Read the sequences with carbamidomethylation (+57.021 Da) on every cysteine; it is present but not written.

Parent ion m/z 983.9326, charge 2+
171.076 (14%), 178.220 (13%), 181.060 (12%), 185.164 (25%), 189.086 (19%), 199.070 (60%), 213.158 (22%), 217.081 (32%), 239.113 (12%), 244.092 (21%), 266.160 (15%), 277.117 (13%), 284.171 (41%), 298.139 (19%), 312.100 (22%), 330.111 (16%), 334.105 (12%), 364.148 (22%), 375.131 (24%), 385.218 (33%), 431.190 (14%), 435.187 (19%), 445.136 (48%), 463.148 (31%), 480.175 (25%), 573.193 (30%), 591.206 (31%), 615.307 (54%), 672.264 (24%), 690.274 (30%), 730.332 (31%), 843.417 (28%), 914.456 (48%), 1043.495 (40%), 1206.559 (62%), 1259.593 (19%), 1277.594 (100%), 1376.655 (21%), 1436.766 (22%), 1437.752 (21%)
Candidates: {"[+42.0106]-SSMDQVAYEALDTETHK": "80%"}
Neutral mass: 1965.851 Da
Ions assigned: y2 at 284.171, y3 at 385.218, y5 at 615.307, y6 at 730.332, y7 at 843.417, y8 at 914.456, y9 at 1043.495, y10 at 1206.559, y11 at 1277.594, y12 at 1376.655, b2 at 217.081, b4 at 463.148, b5 at 591.206, b6 at 690.274, y2-H2O at 266.160, y11-H2O at 1259.593, b2-H2O at 199.070, b3-H2O at 330.111, b4-H2O at 445.136, b5-H2O at 573.193, b6-H2O at 672.264, a2 at 189.086, TH internal at 239.113, DQ internal at 244.092, SMD internal at 334.105, AYE internal at 364.148, MDQ internal at 375.131, AYEA internal at 435.187

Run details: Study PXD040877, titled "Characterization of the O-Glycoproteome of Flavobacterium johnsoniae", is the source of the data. Source organism: Flavobacterium johnsoniae UW101. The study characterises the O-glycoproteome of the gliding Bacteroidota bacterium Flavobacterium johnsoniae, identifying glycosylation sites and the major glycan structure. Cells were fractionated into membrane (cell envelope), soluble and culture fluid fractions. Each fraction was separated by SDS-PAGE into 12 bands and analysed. Sample details: strain: UW101; material: soluble fraction; extract: SDS-PAGE gel bands, trypsin digest. Digestion: trypsin. Mass spectrometer used: Orbitrap Fusion Lumos.